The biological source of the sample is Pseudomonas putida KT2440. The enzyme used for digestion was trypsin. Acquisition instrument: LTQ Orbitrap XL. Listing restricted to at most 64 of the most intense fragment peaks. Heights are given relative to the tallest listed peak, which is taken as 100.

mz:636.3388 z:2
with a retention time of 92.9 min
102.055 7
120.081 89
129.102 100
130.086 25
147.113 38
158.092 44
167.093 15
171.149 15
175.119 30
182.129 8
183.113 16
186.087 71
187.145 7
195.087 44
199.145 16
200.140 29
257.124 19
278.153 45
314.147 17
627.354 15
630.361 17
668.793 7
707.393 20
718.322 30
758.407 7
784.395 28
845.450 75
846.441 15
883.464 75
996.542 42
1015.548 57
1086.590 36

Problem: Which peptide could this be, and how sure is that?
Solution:
1. NAAGLSQAALAER (confidence 99%)

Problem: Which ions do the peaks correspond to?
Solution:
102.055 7 immonium E
120.081 89 n/a
129.102 100 n/a
130.086 25 n/a
147.113 38 n/a
158.092 44 a2
167.093 15 n/a
171.149 15 n/a
175.119 30 y1
182.129 8 n/a
183.113 16 n/a
186.087 71 b2
187.145 7 n/a
195.087 44 n/a
199.145 16 n/a
200.140 29 n/a
257.124 19 b3
278.153 45 n/a
314.147 17 b4
627.354 15 n/a
630.361 17 y6
668.793 7 n/a
707.393 20 n/a
718.322 30 n/a
758.407 7 y7
784.395 28 b9
845.450 75 y8
846.441 15 n/a
883.464 75 n/a
996.542 42 n/a
1015.548 57 y10
1086.590 36 y11

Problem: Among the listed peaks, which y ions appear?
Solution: y1, y6, y7, y8, y10 and y11.

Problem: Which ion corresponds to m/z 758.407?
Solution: m/z 758.407 is assigned as y7, that is, the last 7 residues (QAALAER), charge 1+.